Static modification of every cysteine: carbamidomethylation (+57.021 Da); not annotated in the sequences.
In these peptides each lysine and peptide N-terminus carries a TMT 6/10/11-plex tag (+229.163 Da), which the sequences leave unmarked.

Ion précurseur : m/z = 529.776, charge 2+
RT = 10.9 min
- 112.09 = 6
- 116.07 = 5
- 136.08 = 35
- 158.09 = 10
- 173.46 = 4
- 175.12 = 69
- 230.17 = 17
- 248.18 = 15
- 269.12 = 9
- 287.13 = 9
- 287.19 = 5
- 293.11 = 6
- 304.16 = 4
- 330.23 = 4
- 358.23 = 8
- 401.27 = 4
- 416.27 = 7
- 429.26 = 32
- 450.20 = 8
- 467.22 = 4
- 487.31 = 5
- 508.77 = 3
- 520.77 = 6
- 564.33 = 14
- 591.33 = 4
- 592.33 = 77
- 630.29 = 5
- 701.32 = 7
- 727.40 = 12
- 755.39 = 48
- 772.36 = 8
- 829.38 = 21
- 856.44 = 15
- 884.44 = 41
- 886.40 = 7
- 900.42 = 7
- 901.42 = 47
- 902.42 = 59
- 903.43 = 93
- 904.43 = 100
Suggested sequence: GAAYYER
Certainty: confident, 99%
PTMs: only the fixed ones | Molecular formula: C45[13C]4H72N11[15N]O14 | Calculated mass: 1057.5395 Da | Intensity explained: 54% | Backbone bonds with an ion: 6 of 6 | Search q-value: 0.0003 | Source protein: 60S ribosomal protein L16-like protein (CTHT_0068840, G0SH61) | Observed mass: 1057.537 Da | Stretches of unproven order: none
Ions assigned:
592.33 → b4
175.12 → y1
755.39 → b5
884.44 → b6
136.08 → immonium Y
429.26 → b3
230.17 → cleaved tag
856.44 → a6
564.33 → a4
727.40 → a5
158.09 → y1-NH3
287.13 → y2-NH3
358.23 → b2
450.20 → y3-NH3
772.36 → y6
701.32 → y5
520.77 → precursor-H2O^2
293.11 → int(YE)
112.09 → immonium R-NH3
630.29 → y4
287.19 → b1
401.27 → a3
330.23 → a2
467.22 → y3
304.16 → y2

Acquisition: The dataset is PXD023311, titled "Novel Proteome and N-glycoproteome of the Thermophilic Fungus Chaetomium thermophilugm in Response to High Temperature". Biological source: Thermochaetoides thermophila. Recorded for this sample: strain: CGMCC 3.17990; material: mycelium; medium: CCM medium; time: 3 days growth; temperature: 30, 50 and 55 °C mixed in one TMT set; fraction: 13. Digestion was done with trypsin. Measured on Q Exactive Plus (HCD).